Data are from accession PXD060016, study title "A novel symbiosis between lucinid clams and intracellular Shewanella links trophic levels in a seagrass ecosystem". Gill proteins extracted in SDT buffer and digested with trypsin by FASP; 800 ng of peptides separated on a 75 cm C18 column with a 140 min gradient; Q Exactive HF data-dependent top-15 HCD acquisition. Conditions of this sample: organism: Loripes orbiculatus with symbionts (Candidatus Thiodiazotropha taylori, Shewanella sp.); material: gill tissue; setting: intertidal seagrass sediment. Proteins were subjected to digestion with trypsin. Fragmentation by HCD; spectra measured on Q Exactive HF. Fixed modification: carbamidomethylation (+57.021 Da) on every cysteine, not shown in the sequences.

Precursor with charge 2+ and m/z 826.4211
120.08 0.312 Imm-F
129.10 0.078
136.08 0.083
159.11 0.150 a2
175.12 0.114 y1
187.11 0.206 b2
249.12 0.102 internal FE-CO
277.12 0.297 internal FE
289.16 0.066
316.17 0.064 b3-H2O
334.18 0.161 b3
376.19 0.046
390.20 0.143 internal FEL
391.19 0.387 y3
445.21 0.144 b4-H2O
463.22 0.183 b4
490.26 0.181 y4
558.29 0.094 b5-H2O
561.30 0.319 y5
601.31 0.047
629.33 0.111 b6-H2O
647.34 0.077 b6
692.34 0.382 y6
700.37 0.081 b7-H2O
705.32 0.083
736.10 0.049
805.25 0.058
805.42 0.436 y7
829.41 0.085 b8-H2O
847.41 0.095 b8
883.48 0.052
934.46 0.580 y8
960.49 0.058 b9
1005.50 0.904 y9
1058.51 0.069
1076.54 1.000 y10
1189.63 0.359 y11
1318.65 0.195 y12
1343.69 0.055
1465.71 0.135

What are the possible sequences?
{"SVFELAAELMAVSER": "very strong, 99%"}

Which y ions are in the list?
y1, y3, y4, y5, y6, y7, y8, y9, y10, y11 and y12.

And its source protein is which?
Acetyltransferase component of pyruvate dehydrogenase complex (aceF, A0A9E4KB75, Candidatus Thiodiazotropha), residues 336 to 350.